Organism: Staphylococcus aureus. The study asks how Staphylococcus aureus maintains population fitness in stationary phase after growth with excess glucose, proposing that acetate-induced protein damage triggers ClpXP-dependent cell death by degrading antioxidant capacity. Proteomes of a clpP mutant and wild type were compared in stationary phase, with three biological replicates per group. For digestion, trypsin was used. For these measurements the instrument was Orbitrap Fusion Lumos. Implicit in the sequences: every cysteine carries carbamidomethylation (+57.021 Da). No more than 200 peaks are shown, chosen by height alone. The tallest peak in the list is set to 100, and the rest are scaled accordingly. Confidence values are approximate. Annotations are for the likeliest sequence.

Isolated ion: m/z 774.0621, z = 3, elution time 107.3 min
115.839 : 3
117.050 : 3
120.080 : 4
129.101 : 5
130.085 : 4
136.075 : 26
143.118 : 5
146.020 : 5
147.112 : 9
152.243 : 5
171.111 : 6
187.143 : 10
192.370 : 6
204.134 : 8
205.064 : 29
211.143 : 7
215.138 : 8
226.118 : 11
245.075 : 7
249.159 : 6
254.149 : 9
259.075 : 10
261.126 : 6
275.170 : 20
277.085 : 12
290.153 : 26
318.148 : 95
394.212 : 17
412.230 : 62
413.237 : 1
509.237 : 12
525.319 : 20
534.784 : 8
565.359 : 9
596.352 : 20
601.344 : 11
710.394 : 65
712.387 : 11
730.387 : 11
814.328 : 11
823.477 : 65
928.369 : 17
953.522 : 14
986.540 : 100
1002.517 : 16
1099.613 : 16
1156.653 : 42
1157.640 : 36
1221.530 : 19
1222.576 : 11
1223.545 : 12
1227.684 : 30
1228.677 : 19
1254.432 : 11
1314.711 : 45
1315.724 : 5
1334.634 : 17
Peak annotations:
| m/z | ion |
|---|---|
| 147.11 | y1+ +K |
| 204.13 | y2+ +G |
| 275.17 | y3+ +A |
| 412.23 | y4+ +H |
| 525.32 | y5+ +I |
| 596.35 | y6+ +A |
| 710.39 | y7+ +N |
| 823.48 | y8+ +L |
| 986.54 | y9+ +Y |
| 1099.61 | y10+ +L |
| 1156.65 | y11+ +G |
| 1227.68 | y12+ +A |
| 1314.71 | y13+ +S |
| 205.06 | b2+ +M[+15.9949]G |
| 318.15 | b3+ +I |
| 601.34 | b6+ +LGI |
| 730.39 | b7+ +E |
| 1334.63 | b13+ |
| 129.10 | y1-H2O+ |
| 130.09 | y1-NH3+ |
| 254.15 | b3-CH4SO+ |
| 290.15 | a3+ |
| 143.12 | int. GI-CO |
| 171.11 | int. GI |
| 259.08 | int. EM[+15.9949]-H2O |
| 277.09 | int. EM[+15.9949] |
| 413.24 | int. LGIE |
| 136.08 | immonium Y |
| 1228.68 | y12+ isotope |
| 1315.72 | y13+ isotope |
ID: M[+15.9949]GILGIEM[+15.9949]ESAGLYLNAIHAGK (very high)
Modified residues: oxidation on M1 and oxidation on M8; Mass error: +1.8 ppm; Observed mass: 2319.164 Da